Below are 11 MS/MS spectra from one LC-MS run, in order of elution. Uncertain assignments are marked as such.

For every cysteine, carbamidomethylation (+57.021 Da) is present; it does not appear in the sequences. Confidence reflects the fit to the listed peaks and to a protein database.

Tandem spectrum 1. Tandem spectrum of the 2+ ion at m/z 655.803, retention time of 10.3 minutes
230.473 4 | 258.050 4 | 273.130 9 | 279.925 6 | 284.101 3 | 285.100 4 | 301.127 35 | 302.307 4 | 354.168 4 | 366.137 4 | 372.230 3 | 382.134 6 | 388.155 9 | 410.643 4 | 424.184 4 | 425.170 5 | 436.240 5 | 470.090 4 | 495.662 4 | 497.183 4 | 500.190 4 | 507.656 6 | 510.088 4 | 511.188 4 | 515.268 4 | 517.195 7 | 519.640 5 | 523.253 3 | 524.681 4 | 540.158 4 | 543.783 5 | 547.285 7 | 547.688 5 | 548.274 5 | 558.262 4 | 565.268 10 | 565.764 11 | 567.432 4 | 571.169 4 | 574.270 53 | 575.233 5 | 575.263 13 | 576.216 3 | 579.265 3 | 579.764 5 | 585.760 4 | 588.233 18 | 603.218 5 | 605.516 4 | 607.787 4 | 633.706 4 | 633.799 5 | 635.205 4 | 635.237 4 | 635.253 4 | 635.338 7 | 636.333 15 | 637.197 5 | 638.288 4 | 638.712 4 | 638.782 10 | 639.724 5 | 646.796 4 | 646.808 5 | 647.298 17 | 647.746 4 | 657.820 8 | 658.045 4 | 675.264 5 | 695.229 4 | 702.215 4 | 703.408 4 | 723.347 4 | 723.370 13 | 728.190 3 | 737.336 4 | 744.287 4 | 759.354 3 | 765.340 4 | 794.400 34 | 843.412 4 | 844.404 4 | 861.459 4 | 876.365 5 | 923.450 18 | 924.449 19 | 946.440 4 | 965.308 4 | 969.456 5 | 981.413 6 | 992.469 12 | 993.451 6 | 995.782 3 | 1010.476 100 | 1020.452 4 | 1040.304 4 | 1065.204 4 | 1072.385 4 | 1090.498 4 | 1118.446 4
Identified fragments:
636.333 y5
723.370 y6 +S
794.400 y7 +A
923.450 y8 +E
1010.476 y9 +S
574.270 y10^2 +H
301.127 b2 +YH
388.155 b3 +S
517.195 b4 +E
588.233 b5 +A
675.264 b6 +S
992.469 y9-18
993.451 y9-17
565.268 y10-18^2
565.764 y10-17^2
744.287 b7-18
273.130 a2
646.796 precursor-18^2
425.170 internal HSEA
924.449 y8 13C
Shortlist:
  YHSEASSINFR (prob. 99%)

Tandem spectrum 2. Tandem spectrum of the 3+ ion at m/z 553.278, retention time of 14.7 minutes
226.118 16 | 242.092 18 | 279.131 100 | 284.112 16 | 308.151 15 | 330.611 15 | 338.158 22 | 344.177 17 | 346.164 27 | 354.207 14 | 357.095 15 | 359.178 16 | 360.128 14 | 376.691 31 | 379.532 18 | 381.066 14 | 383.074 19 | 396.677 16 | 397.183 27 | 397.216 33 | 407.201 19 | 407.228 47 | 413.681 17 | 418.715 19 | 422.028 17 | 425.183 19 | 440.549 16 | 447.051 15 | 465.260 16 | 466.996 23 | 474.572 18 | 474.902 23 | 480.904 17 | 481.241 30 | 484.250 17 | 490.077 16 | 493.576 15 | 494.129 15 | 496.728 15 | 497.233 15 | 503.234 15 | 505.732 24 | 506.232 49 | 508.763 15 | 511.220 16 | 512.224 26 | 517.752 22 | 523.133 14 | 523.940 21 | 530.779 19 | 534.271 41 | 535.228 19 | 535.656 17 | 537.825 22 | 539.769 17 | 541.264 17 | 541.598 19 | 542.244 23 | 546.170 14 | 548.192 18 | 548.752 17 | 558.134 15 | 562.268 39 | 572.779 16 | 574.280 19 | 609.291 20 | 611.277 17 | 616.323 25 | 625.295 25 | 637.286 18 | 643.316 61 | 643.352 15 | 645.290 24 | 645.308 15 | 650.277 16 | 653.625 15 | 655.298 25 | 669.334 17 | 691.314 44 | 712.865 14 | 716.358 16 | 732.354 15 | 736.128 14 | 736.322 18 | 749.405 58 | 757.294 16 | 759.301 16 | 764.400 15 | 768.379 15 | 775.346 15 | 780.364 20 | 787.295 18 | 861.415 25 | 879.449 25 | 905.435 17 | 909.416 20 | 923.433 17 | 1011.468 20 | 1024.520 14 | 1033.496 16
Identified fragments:
279.131 y2 +PY
407.228 y3 +K
749.405 y6 +TIQ
643.316 b6
780.364 b7 +H
909.416 b8 +E
505.732 b9^2 +T
562.268 b10^2 +I
861.415 y7-17
338.158 b3-18
425.183 b4-18
512.224 b5-18
625.295 b6-18
496.728 b9-18^2
497.233 b9-18^2 13C
Shortlist:
  AFHSSLHETIQKPY (prob. 45%)
  something unlisted (prob. 55%)

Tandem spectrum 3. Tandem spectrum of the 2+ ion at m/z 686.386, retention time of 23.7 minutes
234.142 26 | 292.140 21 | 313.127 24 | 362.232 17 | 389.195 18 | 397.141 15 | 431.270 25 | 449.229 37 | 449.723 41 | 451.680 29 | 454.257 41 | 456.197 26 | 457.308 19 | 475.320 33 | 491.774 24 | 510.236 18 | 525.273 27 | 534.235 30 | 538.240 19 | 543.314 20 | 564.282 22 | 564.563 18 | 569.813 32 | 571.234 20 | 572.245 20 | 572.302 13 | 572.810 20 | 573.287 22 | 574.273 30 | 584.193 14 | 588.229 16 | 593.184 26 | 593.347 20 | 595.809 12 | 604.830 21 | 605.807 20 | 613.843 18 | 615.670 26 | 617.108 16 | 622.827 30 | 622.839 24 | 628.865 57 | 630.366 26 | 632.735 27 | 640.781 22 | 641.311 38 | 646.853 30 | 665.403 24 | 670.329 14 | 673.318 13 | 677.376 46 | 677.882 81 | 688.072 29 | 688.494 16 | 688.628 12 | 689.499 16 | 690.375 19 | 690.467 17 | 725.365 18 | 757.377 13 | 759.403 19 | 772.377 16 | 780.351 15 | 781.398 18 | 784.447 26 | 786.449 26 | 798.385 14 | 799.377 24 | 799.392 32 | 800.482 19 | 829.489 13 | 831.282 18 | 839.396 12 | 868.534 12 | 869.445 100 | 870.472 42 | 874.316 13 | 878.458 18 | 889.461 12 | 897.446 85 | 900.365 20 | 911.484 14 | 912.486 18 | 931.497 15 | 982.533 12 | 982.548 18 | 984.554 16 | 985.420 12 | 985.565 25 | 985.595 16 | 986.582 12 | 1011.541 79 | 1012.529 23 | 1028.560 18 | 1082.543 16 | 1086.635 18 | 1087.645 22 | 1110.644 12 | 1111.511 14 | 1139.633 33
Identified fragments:
234.142 y2 +SK
362.232 y3 +K
475.320 y4 +I
628.865 y11^2
573.287 b5
670.329 b6 +P
798.385 b7 +Q
897.446 b8 +V
449.229 b8^2
569.813 b10^2 +IK
457.308 y4-18
604.830 b11-17^2
677.376 precursor-18^2
677.882 precursor-17^2
Shortlist:
  DGRPFPQVIKSK (prob. 90%)

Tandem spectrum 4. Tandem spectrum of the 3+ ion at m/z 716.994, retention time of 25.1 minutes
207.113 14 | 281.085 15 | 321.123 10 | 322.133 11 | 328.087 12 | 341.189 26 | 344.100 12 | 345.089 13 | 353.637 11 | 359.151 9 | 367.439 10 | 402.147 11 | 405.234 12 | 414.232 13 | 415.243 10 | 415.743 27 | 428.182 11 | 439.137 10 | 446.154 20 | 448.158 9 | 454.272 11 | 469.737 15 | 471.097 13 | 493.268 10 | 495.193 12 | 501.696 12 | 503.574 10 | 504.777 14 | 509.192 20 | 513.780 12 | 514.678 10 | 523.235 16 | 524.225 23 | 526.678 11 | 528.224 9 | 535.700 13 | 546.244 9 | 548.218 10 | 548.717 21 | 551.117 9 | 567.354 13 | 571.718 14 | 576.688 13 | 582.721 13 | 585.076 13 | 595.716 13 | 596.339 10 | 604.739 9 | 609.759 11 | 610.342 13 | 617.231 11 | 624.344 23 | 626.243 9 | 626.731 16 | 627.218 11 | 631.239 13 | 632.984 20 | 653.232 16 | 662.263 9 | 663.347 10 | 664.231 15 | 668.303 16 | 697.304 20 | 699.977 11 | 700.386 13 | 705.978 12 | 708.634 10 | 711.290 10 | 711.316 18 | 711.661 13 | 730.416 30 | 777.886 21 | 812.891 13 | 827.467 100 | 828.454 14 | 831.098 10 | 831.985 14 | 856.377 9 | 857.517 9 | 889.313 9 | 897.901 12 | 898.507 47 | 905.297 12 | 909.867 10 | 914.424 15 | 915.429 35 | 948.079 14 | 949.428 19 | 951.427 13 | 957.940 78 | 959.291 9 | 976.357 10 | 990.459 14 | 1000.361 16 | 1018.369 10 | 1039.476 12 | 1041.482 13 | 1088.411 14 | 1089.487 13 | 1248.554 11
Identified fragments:
341.189 y3 +HGK
454.272 y4 +L
567.354 y5 +L
730.416 y6 +Y
827.467 y7 +P
414.232 y7^2
898.507 y8 +A
513.780 y9^2 +Q
914.424 y15^2
957.940 y16^2 +S
1039.476 y17^2 +Y
322.133 b3 +AYS
976.357 b8
626.243 b10^2 +FQ
949.428 y16-17^2
617.231 b10-18^2
207.113 a2
711.316 precursor-17^3
624.344 internal PYLLH
Shortlist:
  AYSNCQHDFQAPYLLHGK (prob. 99%)

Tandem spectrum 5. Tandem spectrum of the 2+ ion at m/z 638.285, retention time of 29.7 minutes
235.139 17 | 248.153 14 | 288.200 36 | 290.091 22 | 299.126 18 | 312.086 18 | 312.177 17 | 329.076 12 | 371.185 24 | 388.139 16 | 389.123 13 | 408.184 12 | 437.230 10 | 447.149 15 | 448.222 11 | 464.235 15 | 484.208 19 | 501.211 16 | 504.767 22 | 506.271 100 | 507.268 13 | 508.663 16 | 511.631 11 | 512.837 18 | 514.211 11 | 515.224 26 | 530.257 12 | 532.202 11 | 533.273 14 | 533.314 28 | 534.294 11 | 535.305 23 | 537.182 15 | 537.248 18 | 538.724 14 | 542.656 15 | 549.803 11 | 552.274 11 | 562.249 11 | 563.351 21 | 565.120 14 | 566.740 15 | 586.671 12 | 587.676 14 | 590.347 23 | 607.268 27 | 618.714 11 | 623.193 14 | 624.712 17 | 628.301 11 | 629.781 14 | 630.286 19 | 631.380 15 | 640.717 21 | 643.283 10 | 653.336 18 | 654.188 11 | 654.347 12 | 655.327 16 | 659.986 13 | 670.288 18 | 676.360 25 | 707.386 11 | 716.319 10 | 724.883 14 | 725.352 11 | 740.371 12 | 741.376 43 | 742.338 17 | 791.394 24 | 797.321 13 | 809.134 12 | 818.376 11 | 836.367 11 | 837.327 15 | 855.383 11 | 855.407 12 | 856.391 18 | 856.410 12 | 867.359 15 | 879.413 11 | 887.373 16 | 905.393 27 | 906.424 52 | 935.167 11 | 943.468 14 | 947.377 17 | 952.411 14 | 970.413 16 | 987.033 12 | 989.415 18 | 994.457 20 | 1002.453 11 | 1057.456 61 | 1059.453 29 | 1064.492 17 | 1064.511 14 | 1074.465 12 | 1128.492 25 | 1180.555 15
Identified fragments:
288.200 y2 +IR
506.271 y4 +AM(ox)
653.336 y5 +F
740.371 y6 +S
855.407 y7 +D
970.413 y8 +D
1057.456 y9 +S
1128.492 y10 +A
791.394 y7-64
906.424 y8-64
952.411 y8-18
1064.492 y10-64
856.410 y7 13C
Shortlist:
  FASDDSFAM(ox)IR (prob. 99%)

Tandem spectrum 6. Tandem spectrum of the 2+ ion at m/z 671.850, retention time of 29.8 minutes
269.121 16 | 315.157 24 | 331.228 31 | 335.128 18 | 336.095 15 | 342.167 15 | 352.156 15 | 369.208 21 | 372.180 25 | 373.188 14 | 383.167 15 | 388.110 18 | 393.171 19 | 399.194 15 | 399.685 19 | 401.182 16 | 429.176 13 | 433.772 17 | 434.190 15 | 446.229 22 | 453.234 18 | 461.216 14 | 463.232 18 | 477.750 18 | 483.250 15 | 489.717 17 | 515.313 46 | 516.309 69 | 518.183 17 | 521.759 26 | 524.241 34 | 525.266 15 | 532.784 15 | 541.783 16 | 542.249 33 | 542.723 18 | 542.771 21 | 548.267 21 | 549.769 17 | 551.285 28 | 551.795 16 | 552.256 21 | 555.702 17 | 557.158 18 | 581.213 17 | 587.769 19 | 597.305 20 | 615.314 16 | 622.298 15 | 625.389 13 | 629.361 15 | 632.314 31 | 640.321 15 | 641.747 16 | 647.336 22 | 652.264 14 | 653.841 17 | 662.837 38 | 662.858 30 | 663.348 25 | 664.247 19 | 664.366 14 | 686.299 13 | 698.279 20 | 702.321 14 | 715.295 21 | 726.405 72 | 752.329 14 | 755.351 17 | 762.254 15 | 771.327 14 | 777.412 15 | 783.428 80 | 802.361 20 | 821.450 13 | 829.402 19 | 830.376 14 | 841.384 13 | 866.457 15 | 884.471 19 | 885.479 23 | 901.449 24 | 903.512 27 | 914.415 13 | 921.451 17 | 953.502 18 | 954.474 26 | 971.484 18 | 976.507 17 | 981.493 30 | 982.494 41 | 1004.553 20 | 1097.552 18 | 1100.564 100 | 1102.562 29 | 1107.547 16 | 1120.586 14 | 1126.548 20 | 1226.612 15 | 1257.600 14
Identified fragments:
331.228 y3 +IAK
515.313 y5 +PS
629.361 y6 +N
726.405 y7 +P
783.428 y8 +G
884.471 y9 +T
953.502 y10 +S(-h2o)
1100.564 y11 +F
615.314 y12^2 +E
866.457 y9-18
541.783 y11-18^2
542.249 b5-18
1107.547 b11-18
662.858 precursor-18^2
663.348 precursor-17^2
269.121 internal GPN
369.208 internal PSIA
Shortlist:
  LEFS(-h2o)TGPNPSIAK (prob. 50%)
  LEFST(-h2o)GPNPSIAK (prob. 35%)
These differ only in where the modification sits.

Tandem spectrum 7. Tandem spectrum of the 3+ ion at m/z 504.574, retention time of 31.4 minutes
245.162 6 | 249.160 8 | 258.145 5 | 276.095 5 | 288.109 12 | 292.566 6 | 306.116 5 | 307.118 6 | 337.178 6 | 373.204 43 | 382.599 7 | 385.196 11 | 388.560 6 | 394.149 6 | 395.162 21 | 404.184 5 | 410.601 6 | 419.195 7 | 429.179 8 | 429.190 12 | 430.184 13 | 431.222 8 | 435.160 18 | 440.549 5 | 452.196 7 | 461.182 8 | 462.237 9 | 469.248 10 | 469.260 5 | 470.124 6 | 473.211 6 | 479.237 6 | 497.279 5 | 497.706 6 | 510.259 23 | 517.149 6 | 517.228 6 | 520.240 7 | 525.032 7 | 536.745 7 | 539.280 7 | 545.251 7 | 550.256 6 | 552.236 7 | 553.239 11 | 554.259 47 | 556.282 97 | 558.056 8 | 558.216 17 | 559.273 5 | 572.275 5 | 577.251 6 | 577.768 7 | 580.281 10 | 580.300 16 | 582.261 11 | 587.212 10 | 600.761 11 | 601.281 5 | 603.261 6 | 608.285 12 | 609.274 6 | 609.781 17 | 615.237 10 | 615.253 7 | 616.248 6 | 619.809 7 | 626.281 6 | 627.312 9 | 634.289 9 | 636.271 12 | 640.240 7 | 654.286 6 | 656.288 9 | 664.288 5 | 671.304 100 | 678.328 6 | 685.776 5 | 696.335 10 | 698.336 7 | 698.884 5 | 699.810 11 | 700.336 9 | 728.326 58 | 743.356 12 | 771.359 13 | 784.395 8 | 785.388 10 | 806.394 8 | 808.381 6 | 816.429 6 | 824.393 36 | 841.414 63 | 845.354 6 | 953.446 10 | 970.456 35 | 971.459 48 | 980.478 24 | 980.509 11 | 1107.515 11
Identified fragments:
469.260 y3 +FFR
556.282 y4 +S
784.395 y6 +IN(deam)
970.456 y8 +EG
1107.515 y9 +H
554.259 y9^2
699.810 y11^2 +YQ
671.304 b5
728.326 b6 +G
841.414 b7 +I
545.251 y9-18^2
609.781 y10-17^2
654.286 b5-17
824.393 b7-17
249.160 a2
700.336 a6
395.162 internal QHE
Shortlist:
  IYQHEGIN(deam)SFFR (prob. 99%)

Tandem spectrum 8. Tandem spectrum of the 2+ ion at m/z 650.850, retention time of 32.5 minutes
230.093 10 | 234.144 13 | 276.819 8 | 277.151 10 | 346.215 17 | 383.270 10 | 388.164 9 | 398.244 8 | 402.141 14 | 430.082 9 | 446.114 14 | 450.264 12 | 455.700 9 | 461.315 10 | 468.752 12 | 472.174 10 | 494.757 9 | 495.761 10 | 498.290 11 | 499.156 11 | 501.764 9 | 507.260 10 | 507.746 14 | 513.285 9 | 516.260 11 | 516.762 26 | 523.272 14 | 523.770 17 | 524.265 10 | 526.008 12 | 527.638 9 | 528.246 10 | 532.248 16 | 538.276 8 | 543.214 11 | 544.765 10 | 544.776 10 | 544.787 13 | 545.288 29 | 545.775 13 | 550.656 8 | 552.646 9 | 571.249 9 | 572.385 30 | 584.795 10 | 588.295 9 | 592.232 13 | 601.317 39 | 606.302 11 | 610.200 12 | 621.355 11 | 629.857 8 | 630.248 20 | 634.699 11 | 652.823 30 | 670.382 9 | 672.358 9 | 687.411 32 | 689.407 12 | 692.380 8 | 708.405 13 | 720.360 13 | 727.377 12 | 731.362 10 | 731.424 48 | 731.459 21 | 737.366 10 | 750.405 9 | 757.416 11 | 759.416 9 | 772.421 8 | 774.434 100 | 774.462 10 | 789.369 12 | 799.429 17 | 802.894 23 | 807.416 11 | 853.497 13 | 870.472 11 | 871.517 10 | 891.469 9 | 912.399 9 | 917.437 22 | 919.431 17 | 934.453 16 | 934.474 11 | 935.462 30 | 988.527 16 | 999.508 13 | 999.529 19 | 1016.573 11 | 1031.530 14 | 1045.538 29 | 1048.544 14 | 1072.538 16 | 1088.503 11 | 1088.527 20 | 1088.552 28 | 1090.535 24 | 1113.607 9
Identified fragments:
346.215 y2 +K(carb)R
572.385 y4 +IL
687.411 y5 +D
774.434 y6 +S
934.474 y7 +C
1031.530 y8 +P
516.260 y8^2
1088.552 y9 +G
544.776 y9^2
601.317 y10^2 +L
670.382 y5-17
757.416 y6-17
917.437 y7-17
507.260 y8-18^2
507.746 y8-17^2
402.141 internal GPCS
Shortlist:
  VLGPCSDILK(carb)R (prob. 80%)
  something unlisted (prob. 20%)

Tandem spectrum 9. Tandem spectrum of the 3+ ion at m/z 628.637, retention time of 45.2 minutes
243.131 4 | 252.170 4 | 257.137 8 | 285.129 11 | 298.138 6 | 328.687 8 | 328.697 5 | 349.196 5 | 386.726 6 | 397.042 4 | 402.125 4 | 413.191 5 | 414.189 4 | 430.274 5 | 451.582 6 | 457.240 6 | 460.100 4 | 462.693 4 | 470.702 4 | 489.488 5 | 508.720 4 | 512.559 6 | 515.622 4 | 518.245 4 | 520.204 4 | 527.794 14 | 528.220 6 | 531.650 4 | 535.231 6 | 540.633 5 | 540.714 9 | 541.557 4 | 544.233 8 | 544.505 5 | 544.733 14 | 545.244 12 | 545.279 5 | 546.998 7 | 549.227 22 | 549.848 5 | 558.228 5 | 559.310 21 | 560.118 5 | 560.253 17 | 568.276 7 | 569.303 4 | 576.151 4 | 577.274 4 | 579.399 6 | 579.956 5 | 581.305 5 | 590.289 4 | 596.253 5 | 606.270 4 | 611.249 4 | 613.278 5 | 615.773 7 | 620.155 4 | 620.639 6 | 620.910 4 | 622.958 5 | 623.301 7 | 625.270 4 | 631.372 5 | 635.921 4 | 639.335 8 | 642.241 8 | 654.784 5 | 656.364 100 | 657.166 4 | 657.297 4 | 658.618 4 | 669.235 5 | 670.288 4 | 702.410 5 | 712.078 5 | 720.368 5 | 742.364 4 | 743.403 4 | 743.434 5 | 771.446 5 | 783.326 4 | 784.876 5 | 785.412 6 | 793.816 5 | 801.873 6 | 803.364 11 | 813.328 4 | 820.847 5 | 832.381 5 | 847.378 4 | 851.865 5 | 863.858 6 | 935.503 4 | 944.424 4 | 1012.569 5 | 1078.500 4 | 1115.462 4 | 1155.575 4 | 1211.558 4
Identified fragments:
430.274 y4
559.310 y5 +E
656.364 y6 +P
328.687 y6^2
285.129 b2 +FH
560.253 b4 +FQ
1115.462 b10
558.228 b10^2
639.335 y6-17
935.503 y9-18
577.274 y11-17^2
414.189 b3-18
549.227 b10-18^2
606.270 b11-17^2
654.784 b12-17^2
257.137 a2
622.958 precursor-17^3
298.138 internal PEA
413.191 internal HFQ
Shortlist:
  FHFQGPCGT(-h2o)TLPEALAR (prob. 20%)
  FHFQGPCGTT(-h2o)LPEALAR (prob. 20%)
  something unlisted (prob. 60%)
These differ only in where the modification sits.

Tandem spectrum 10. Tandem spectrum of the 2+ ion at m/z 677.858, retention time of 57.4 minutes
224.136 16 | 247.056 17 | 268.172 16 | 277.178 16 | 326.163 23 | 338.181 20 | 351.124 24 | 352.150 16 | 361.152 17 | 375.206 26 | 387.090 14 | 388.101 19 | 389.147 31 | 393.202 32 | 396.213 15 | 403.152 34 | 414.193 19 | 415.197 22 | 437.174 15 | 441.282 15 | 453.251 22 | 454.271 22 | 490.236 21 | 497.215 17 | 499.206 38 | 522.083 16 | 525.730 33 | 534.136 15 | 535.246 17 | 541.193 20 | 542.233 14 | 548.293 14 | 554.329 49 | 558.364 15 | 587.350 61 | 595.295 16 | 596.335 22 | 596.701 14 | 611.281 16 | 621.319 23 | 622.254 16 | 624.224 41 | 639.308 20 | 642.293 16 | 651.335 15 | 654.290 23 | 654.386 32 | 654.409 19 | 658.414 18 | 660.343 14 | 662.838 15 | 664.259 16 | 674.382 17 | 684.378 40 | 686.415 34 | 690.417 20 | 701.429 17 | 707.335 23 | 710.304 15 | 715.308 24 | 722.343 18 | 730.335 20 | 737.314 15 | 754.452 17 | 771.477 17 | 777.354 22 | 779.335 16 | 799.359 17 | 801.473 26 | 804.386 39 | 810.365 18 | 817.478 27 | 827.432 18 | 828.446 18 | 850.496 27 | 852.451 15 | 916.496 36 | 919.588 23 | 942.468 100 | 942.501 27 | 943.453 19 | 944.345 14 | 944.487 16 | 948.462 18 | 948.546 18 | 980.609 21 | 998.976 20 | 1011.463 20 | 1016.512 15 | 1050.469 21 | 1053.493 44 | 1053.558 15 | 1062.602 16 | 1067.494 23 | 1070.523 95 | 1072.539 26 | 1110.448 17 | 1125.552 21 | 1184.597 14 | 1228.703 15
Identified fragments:
554.329 y4
827.432 y6 +CI
942.468 y7 +D
1070.523 y8 +Q
948.462 b7
1053.493 y8-17
Shortlist:
  K(carb)IQDCIFLFK (prob. 40%)
  something unlisted (prob. 60%)

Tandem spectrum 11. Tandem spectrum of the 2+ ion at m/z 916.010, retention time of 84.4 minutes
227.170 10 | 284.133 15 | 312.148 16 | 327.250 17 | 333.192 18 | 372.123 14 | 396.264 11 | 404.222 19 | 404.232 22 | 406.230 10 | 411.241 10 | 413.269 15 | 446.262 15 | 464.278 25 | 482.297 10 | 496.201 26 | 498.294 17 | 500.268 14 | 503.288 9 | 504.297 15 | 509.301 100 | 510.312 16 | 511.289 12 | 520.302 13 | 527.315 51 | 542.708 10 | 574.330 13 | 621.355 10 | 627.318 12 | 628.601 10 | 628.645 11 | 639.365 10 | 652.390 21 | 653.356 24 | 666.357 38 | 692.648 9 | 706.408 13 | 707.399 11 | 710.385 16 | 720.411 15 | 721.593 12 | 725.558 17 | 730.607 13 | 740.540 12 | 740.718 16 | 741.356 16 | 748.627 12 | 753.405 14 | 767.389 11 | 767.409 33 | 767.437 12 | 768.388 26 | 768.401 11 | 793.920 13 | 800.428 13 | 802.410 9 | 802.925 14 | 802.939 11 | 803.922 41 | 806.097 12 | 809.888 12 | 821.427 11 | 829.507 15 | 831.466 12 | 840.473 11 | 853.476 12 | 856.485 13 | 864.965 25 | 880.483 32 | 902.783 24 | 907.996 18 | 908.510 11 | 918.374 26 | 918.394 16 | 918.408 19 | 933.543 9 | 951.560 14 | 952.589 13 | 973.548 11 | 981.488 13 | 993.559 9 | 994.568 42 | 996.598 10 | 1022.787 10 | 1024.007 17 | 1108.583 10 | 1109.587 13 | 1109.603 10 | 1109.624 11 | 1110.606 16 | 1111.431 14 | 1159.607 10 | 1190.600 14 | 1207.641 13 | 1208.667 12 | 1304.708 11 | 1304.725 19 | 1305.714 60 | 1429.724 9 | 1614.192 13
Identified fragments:
333.192 y2 +WK
404.232 y3 +A
666.357 y5 +YV
767.409 y6 +T
880.483 y7 +L
993.559 y8 +I
1108.583 y9 +D
1304.725 y11 +PV
753.405 y13^2 +SN
802.939 y14^2 +V
413.269 b4
527.315 b5 +N
951.560 b9
793.920 y14-18^2
509.301 b5-18
706.408 b7-17
821.427 b8-17
933.543 b9-18
1109.587 y9 13C
Shortlist:
  LIVSNPVDILTYVAWK (prob. 50%)
  IIVSNPVDILTYVAWK (prob. 50%)
These differ only by I and L, which have the same mass.

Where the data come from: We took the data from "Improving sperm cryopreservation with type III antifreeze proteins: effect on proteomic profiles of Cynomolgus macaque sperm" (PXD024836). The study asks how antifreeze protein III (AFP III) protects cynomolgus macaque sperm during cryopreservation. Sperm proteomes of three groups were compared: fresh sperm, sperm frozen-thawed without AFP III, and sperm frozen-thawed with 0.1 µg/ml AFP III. Experimental condition: organism: Macaca fascicularis; material: sperm. Digested with trypsin. The peptides were measured on timsTOF Pro.